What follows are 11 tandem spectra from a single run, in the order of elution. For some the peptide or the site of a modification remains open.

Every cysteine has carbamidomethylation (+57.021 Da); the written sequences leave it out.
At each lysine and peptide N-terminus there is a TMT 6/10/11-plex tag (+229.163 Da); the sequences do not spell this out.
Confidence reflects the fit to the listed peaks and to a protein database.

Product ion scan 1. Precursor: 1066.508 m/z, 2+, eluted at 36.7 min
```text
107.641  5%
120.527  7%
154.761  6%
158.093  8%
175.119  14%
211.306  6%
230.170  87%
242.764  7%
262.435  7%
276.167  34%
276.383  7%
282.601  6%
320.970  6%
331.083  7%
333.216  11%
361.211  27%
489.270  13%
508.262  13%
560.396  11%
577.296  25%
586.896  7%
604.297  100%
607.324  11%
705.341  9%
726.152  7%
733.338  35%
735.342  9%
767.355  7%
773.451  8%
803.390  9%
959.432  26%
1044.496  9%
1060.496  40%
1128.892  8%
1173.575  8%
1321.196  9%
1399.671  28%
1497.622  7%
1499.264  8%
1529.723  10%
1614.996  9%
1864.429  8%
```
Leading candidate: MQDEPELP(ox)GSPEATETR
Assignment confidence: medium, 70%
Ion assignments: 158.09: y1-NH3 | 175.12: y1 | 230.17: whole tag | 276.17: y2 | 333.22: a1 | 361.21: b1 | 489.27: b2 | 577.30: y5 | 604.30: b3 | 705.34: a4 | 733.34: b4 | 803.39: y7 | 959.43: b6 | 1060.50: y10 | 1173.58: y11 | 1399.67: y13

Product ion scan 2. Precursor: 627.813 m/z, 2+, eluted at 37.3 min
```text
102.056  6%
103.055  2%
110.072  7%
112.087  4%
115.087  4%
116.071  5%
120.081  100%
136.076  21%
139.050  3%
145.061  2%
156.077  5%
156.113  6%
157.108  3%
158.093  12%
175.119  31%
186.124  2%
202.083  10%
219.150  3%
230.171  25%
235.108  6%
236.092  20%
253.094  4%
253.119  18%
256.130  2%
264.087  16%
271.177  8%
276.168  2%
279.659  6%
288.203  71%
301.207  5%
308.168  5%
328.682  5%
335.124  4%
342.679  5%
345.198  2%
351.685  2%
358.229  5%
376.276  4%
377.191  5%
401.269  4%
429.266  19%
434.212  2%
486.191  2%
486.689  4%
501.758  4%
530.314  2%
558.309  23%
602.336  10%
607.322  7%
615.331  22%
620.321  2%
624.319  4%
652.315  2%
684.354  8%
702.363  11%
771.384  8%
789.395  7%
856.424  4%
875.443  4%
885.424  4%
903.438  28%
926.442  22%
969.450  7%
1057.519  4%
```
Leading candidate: AGAEGSSNVFS
Assignment confidence: high, 99%
Matched intensity: 48%
Bonds covered: 9 of 10
Protein: Myosin regulatory light chain 11 (Myl11, P97457)
Species: Mus musculus
Ion assignments: 102.06: E immonium | 120.08: F immonium | 145.06: internal-GS | 202.08: internal-SN | 230.17: whole tag | 235.11: y2-H2O | 253.12: y2 | 301.21: b1 | 358.23: b2 | 401.27: a3 | 429.27: b3 | 530.31: a4 | 558.31: b4 | 615.33: b5 | 684.35: b6-H2O | 702.36: b6 | 771.38: b7-H2O | 789.40: b7 | 875.44: a8 | 885.42: b8-H2O | 903.44: b8

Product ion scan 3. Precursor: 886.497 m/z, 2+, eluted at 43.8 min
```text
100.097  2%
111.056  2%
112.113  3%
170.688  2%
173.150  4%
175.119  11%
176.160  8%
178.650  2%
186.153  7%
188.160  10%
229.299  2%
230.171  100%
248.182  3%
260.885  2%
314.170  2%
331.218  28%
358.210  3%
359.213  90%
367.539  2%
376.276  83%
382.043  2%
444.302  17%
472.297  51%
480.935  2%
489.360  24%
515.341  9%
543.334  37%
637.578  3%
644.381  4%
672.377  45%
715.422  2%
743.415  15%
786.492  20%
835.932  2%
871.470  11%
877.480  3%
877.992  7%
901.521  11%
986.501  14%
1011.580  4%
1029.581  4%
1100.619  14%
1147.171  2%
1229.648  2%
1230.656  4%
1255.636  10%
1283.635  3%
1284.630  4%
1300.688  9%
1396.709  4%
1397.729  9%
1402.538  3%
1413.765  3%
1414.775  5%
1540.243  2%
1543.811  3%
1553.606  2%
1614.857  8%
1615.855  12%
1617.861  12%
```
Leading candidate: ELAEAQDD(-h2o)SILK
Assignment confidence: low, 60%
Other candidates: ELAEAQDDS(-h2o)ILK [very low, 25%]
Same sequence; the site is what is uncertain.
Protein: ATP synthase F(0) complex subunit e, mitochondrial (Atp5me, Q06185)
Species: Mus musculus
Ion assignments (top candidate): 230.17: whole tag | 314.17: internal-LAE | 331.22: a1 | 359.21: b1 | 376.28: y1 | 444.30: a2 | 472.30: b2 | 489.36: y2 | 515.34: a3 | 543.33: b3 | 644.38: a4 | 672.38: b4 | 715.42: a5 | 743.42: b5 | 786.49: y5 | 871.47: b6 | 901.52: y6 | 986.50: b7 | 1029.58: y7 | 1100.62: y8 | 1229.65: y9 | 1255.64: a10 | 1283.64: b10 | 1284.63: b10 M+1 | 1300.69: y10 | 1396.71: b11

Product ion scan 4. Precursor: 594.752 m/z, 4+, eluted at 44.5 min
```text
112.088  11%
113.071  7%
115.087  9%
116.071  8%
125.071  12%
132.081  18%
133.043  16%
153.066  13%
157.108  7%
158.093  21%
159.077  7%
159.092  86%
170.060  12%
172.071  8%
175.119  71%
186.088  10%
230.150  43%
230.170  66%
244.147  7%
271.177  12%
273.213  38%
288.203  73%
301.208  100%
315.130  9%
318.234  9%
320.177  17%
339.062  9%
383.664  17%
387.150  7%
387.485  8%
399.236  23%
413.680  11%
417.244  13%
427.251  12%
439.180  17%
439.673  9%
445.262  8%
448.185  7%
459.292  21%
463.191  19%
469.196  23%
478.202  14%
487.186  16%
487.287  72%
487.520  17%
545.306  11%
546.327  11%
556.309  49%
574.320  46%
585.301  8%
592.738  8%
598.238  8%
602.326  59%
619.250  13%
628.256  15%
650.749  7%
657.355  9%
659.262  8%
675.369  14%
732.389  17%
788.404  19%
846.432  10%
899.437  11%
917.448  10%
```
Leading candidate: AWSTGNCDAGGDEWGQEIR with a calcium ion in place of two protons (+37.947 Da) (unlocalised)
Assignment confidence: fairly high, 90%
Protein: Serine/threonine-protein phosphatase CPPED1 (Cpped1, Q8BFS6)
Species: Mus musculus
Ion assignments: 112.09: R-NH3 immonium | 133.04: C(cam) immonium | 157.11: y1-H2O | 158.09: y1-NH3 | 159.08: internal-TG | 159.09: W immonium | 172.07: internal-GN | 175.12: y1 | 186.09: internal-GQ | 230.17: whole tag | 271.18: y2-NH3 | 273.21: a1 | 288.20: y2 | 301.21: b1 | 315.13: internal-GQE | 399.24: y3-H2O | 417.24: y3 | 459.29: a2 | 469.20: y7-H2O^2+ | 478.20: y7^2+ | 487.29: b2 | 545.31: y4 | 546.33: a3 | 556.31: b3-H2O | 574.32: b3 | 585.30: y5-NH3 | 592.74: y10^2+ | 602.33: y5 | 619.25: y11-H2O^2+ | 628.26: y11^2+ | 657.36: b4-H2O | 675.37: b4 | 732.39: b5 | 788.40: y6 | 846.43: b6

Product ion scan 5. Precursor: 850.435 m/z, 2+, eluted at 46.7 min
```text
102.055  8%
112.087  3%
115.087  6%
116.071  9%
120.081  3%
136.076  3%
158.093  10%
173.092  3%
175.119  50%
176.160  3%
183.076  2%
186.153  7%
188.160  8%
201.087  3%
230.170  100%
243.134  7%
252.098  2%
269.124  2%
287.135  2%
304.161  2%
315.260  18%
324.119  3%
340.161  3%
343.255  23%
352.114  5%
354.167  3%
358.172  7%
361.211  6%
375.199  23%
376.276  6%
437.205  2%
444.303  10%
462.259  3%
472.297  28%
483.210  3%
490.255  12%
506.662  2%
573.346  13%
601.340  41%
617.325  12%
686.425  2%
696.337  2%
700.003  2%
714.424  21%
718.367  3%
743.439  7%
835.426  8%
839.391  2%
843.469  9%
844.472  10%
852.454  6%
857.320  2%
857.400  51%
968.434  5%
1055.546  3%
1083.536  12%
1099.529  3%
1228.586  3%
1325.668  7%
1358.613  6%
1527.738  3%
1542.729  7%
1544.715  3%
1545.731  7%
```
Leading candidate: IEELEE(-h2o)EIEAER
Assignment confidence: very low, 30%
Other candidates: IEELEE(-h2o)ELEAER [very low, 30%]; IEELEEE(-h2o)IEAER [very low, 30%]
Ion assignments (top candidate): 102.06: E immonium | 112.09: R-NH3 immonium | 158.09: y1-NH3 | 173.09: internal-EA-CO | 175.12: y1 | 183.08: internal-EA-H2O | 201.09: internal-EA | 230.17: whole tag | 243.13: internal-EL | 287.14: y2-NH3 | 304.16: y2 | 315.26: a1 | 343.26: b1 | 354.17: internal-LEE(-h2o) | 358.17: y3-NH3 | 375.20: y3 | 444.30: a2 | 472.30: b2 | 483.21: internal-ELEE(-h2o) | 573.35: a3 | 601.34: b3 | 617.33: y5 | 686.43: a4 | 714.42: b4 | 839.39: y7-H2O | 843.47: b5 | 844.47: b5 M+1 | 857.40: y7 | 968.43: y8-H2O | 1055.55: a7 | 1083.54: b7 | 1099.53: y9 | 1325.67: b9

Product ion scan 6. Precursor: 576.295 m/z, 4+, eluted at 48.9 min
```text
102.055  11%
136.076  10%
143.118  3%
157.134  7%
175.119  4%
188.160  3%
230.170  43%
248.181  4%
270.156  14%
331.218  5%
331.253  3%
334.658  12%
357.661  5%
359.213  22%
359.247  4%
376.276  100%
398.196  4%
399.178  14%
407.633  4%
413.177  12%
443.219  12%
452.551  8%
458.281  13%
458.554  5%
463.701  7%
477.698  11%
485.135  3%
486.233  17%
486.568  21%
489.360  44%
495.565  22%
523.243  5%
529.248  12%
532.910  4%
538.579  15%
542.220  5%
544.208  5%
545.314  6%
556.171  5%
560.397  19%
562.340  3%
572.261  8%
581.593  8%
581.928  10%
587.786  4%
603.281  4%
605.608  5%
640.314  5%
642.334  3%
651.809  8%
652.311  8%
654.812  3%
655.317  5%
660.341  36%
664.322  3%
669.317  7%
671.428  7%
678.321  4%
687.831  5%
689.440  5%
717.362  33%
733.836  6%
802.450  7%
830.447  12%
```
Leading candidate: EVSDGIVAPGYEEEALK, carrying a calcium ion in place of two protons (+37.947 Da) at an undetermined site
Assignment confidence: fairly high, 90%
Protein: Bifunctional purine biosynthesis protein ATIC (Atic, Q9CWJ9)
Species: Mus musculus
Ion assignments: 102.06: E immonium | 136.08: Y immonium | 230.17: whole tag | 331.22: a1 | 359.21: b1 | 359.25: y1-NH3 | 376.28: y1 | 458.28: b2 | 485.14: internal-PGYE(ca) | 489.36: y2 | 545.31: b3 | 560.40: y3 | 603.28: y8^2+ | 642.33: b4-H2O | 651.81: y9^2+ | 652.31: y9^2+ M+1 | 660.34: b4 | 671.43: y4-H2O | 678.32: y10-H2O^2+ | 689.44: y4 | 717.36: b5 | 802.45: a6 | 830.45: b6

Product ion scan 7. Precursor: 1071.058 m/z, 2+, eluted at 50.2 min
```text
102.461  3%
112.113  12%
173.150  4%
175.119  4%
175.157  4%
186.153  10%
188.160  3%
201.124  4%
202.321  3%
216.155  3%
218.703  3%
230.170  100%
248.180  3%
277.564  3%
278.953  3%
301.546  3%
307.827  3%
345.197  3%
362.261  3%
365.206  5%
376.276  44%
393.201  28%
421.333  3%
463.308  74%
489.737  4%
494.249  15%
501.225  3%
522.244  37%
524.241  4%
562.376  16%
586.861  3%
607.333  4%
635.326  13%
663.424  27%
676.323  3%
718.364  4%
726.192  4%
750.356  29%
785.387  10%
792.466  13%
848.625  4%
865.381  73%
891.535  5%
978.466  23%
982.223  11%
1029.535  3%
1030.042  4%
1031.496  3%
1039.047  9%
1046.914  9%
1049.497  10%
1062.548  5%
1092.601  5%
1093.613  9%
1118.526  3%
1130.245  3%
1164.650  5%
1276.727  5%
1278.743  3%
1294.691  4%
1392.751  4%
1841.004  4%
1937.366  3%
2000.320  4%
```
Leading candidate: M(diox)EIDDLASNVETVSK
Assignment confidence: fairly high, 90%
Matched intensity: 75%
Bonds covered: 13 of 14
Protein: Myosin-2 (Myh2, G3UW82)
Species: Mus musculus
Ion assignments: 201.12: internal-TV | 230.17: whole tag | 365.21: a1 | 376.28: y1 | 393.20: b1 | 463.31: y2 | 494.25: a2 | 522.24: b2 | 562.38: y3 | 607.33: a3 | 635.33: b3 | 663.42: y4 | 750.36: b4 | 792.47: y5 | 865.38: b5 | 891.54: y6 | 978.47: b6 | 1031.50: b7-H2O | 1049.50: b7 | 1062.55: prec-NH3^2+ | 1092.60: y8 | 1118.53: b8-H2O | 1276.73: y10

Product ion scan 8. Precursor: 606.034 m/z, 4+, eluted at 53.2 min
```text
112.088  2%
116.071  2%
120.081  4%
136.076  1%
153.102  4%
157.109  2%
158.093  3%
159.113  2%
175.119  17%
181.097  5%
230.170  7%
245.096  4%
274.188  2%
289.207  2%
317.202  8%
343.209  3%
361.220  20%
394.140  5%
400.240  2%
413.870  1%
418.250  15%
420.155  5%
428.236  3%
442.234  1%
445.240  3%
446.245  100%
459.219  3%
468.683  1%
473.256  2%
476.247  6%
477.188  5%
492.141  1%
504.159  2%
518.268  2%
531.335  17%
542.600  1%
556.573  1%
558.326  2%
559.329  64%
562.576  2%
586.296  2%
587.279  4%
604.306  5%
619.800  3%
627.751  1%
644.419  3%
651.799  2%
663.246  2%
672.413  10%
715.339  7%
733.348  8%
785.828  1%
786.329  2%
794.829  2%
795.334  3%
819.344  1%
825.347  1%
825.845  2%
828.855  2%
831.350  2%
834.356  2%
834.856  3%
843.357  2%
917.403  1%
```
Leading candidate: SEIIPM(ox)FSNLASDEQDSVR plus a calcium ion in place of two protons (+37.947 Da), site not determined
Assignment confidence: medium, 80%
Other candidates: SEIIP(ox)MFSNLASDEQDSVR with a calcium ion in place of two protons (+37.947 Da) (unlocalised) [very low, 10%]
Same sequence; the site is what is uncertain.
Protein: Serine/threonine-protein phosphatase 2A 65 kDa regulatory subunit A alpha isoform (Ppp2r1a, Q76MZ3)
Species: Mus musculus
Ion assignments (top candidate): 112.09: R-NH3 immonium | 120.08: F immonium | 157.11: y1-H2O | 158.09: y1-NH3 | 175.12: y1 | 230.17: whole tag | 245.10: internal-PM(ox) | 274.19: y2 | 289.21: a1 | 317.20: b1 | 343.21: y3-H2O | 361.22: y3 | 418.25: a2 | 428.24: b2-H2O | 446.25: b2 | 459.22: y4-NH3 | 476.25: y4 | 531.34: a3 | 559.33: b3 | 586.30: y5-H2O | 587.28: y5-NH3 | 604.31: y5 | 627.75: y11-NH3^2+ | 644.42: a4 | 672.41: b4 | 715.34: y6-H2O | 733.35: y6

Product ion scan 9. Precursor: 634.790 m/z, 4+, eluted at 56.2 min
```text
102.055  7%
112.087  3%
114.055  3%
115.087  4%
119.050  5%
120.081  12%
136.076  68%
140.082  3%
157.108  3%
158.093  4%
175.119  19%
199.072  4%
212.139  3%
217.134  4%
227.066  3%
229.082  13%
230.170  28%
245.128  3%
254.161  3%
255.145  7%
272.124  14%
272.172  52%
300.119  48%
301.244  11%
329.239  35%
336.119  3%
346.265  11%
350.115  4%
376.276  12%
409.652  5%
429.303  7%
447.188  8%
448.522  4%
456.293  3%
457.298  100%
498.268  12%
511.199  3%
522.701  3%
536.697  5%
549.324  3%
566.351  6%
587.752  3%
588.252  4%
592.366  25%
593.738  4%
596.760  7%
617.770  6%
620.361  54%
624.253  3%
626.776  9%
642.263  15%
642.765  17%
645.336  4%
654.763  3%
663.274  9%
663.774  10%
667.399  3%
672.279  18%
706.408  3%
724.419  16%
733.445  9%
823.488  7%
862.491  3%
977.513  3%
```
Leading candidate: none found

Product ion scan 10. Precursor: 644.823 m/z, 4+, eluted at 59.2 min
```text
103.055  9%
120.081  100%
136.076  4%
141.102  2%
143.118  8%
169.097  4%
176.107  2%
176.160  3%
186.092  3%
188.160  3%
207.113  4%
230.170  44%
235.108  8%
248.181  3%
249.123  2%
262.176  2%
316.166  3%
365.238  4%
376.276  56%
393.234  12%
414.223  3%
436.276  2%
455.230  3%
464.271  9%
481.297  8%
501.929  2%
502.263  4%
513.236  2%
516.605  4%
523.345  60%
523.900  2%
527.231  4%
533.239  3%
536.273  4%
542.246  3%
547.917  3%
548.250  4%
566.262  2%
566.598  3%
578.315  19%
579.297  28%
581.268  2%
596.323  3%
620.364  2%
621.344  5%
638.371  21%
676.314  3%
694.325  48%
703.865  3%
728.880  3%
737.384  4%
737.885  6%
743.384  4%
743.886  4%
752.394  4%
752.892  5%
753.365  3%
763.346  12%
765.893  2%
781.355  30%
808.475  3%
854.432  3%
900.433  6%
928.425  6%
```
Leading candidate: no reliable match

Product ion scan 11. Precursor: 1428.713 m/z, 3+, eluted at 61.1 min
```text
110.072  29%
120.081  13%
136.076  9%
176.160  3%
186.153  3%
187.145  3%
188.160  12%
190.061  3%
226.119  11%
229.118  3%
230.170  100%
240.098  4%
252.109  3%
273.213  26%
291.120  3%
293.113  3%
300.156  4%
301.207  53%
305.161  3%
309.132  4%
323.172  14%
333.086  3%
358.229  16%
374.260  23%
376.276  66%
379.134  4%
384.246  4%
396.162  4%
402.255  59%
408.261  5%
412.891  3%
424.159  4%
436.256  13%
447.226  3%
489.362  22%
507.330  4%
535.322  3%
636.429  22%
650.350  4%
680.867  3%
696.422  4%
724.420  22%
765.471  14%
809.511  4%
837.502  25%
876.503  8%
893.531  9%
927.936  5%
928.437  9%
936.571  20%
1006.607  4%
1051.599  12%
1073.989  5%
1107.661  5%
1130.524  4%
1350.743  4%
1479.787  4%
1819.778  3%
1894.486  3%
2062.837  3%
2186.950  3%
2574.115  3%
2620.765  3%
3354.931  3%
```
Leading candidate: ATPPQIVN(deam)GNHYCGDYELFVEAVEQDTLQEFLK
Assignment confidence: high, 98%
Matched intensity: 87%
Bonds covered: 18 of 32
Protein: SH3 domain-binding glutamic acid-rich-like protein 3 (Sh3bgrl3, Q91VW3)
Species: Mus musculus
Ion assignments: 110.07: H immonium | 120.08: F immonium | 136.08: Y immonium | 226.12: internal-PQ | 229.12: internal-VE | 230.17: whole tag | 252.11: internal-NH | 273.21: a1 | 293.11: internal-YE | 300.16: internal-VEA | 301.21: b1 | 309.13: internal-GNH | 323.17: internal-PPQ | 333.09: internal-CGD | 374.26: a2 | 376.28: y1 | 384.25: b2-H2O | 402.26: b2 | 424.16: internal-N(deam)GNH | 436.26: internal-PPQI | 447.23: internal-FVEA | 489.36: y2 | 535.32: internal-PPQIV | 636.43: y3 | 650.35: internal-PPQIVN(deam) | 696.42: a5 | 724.42: b5 | 765.47: y4 | 809.51: a6 | 837.50: b6 | 876.50: y5-NH3 | 893.53: y5 | 927.94: b15^2+ | 928.44: b15^2+ M+1 | 936.57: b7 | 1006.61: y6 | 1051.60: b8 | 1073.99: b17^2+ | 1107.66: y7 | 1130.52: b18^2+ | 1350.74: y9 | 1479.79: y10

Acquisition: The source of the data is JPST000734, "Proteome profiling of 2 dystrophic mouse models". The biological source of the sample is Mus musculus. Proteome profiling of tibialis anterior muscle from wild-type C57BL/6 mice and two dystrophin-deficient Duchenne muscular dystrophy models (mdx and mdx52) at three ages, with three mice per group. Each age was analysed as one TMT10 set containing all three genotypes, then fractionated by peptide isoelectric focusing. Recorded for this sample: strain: C57BL/6 background; material: tibialis anterior muscle; health: mixed: healthy and Duchenne muscular dystrophy models; time: 80 weeks of age; multiplexed genotypes: wild type, mdx, mdx52 (3 mice each); fraction: IEF fraction 10. The digest was prepared with trypsin. Acquired on Q Exactive with HCD.